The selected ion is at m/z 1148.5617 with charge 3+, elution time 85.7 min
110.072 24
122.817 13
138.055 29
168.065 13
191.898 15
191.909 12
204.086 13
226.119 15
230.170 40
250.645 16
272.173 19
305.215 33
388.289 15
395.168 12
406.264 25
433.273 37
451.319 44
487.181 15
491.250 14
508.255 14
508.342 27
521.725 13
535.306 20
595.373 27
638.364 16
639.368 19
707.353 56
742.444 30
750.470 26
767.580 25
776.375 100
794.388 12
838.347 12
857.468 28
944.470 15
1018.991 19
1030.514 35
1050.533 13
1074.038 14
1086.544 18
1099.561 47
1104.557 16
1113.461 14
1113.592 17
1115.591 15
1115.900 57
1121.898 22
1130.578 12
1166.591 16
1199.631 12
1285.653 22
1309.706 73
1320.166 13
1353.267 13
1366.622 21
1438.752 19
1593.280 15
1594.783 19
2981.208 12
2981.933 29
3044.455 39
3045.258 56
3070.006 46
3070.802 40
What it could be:
1) (+304.21)-TEGDS(+79.97)PAAALSPQMHQEPVQQDFSGK(+304.21), 0.99
Precursor error: +7.9 ppm
Backbone bonds with an ion: 15 of 25
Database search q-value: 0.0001
Organism: Mus musculus
Measured neutral mass: 3442.663 Da
Peak identities:
m/z 776.38: b5-H3PO4
m/z 1309.71: y9
m/z 1115.90: parent-H3PO4 3+
m/z 707.35: b4
m/z 451.32: y1
m/z 1030.51: y15 2+
m/z 305.22: cleaved tag
m/z 742.44: y4
m/z 857.47: y5
m/z 595.37: y3
m/z 508.34: y2
m/z 406.26: b1
m/z 110.07: Imm-H
m/z 1285.65: y21 2+
m/z 1366.62: b11-H2O
m/z 535.31: b2
m/z 1018.99: b17-H3PO4 2+
m/z 1438.75: y10
m/z 1086.54: b9-H3PO4
m/z 1113.59: y7
m/z 226.12: int(PQ)
m/z 944.47: b7-H3PO4
m/z 1074.04: y16 2+
m/z 1320.17: y22-H3PO4 2+
m/z 1199.63: b10-H3PO4
m/z 1130.58: y17 2+
m/z 395.17: int(HQE)

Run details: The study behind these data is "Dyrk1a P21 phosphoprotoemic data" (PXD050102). The origin of the sample is Mus musculus. Sample details: material: whole brain; time: postnatal day 21; extract: phosphopeptide immunoaffinity enrichment. Cleavage enzyme: trypsin. Measured on Orbitrap Fusion (HCD).